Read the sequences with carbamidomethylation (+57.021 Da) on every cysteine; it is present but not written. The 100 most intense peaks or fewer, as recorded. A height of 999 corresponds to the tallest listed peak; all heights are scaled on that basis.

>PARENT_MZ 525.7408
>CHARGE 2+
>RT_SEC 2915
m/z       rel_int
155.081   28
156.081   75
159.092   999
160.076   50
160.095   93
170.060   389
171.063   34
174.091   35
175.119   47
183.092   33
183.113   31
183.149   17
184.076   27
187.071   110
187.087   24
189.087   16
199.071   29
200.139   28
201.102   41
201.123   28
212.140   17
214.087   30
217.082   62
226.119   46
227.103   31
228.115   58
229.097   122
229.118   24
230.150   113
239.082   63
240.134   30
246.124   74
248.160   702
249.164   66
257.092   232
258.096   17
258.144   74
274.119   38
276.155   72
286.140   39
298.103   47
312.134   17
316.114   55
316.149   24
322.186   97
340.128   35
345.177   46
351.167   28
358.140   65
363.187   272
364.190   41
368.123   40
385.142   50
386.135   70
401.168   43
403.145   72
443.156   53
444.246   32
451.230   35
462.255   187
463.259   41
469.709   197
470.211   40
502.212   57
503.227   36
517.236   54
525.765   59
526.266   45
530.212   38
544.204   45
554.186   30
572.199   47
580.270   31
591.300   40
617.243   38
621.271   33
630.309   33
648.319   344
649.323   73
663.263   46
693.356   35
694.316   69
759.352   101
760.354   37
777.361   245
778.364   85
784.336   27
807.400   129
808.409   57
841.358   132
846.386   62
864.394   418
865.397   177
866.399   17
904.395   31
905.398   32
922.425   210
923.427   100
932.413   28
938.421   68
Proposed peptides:
* WSEGEVDTK	confident
Modifications: none
Share of listed intensity explained: 56%
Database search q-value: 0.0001
Protein: Glutamate dehydrogenase (gdhA, Q9HVJ7)
Organism: Pseudomonas aeruginosa
Neutral mass: 1049.467 Da
Peak labels:
- 248.160: y2
- 363.187: y3
- 462.255: y4
- 591.300: y5
- 648.319: y6
- 777.361: y7
- 864.394: y8
- 274.119: b2
- 230.150: y2-18
- 345.177: y3-18
- 444.246: y4-18
- 630.309: y6-18
- 316.149: y6-17^2+
- 759.352: y7-18
- 846.386: y8-18
- 246.124: a2
- 187.071: int. EG
- 189.087: int. SE-28
- 199.071: int. SE-18
- 201.123: int. EV-28
- 217.082: int. SE
- 229.118: int. EV
- 286.140: int. GEV
- 298.103: int. EGE-18
- 316.114: int. EGE
- 401.168: int. GEVD
- 403.145: int. SEGE
- 159.092: immonium W
- 160.095: immonium W isotope
- 249.164: y2 isotope
- 364.190: y3 isotope
- 463.259: y4 isotope
- 649.323: y6 isotope
- 760.354: y7-18 isotope
- 778.364: y7 isotope
- 865.397: y8 isotope
- 866.399: y8 2nd isotope

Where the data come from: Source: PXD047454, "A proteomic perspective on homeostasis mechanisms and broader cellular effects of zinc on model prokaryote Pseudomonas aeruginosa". The sample originates from Pseudomonas aeruginosa PAO1. Conditions of this sample: material: cells; medium: M9 minimal medium; time: 16 h (mid-log phase). Proteins were digested with trypsin. Acquired on Q Exactive.